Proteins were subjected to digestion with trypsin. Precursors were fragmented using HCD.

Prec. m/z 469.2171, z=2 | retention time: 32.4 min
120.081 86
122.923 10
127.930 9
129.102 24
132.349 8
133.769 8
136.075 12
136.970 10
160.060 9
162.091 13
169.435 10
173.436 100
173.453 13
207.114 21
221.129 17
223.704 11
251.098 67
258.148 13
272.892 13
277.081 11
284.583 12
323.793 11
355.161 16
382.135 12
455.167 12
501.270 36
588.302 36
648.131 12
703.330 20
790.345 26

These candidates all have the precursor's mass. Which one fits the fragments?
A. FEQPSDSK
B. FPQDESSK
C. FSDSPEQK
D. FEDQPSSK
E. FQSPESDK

C, that is, FSDSPEQK.

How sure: near certain
Interpreted peaks: immonium F 120.081, y5 588.302, y4 501.270, y7 790.345, y1-H2O 129.102, a2 207.114, y6 703.330, PEQ internal 355.161, y2-NH3 258.148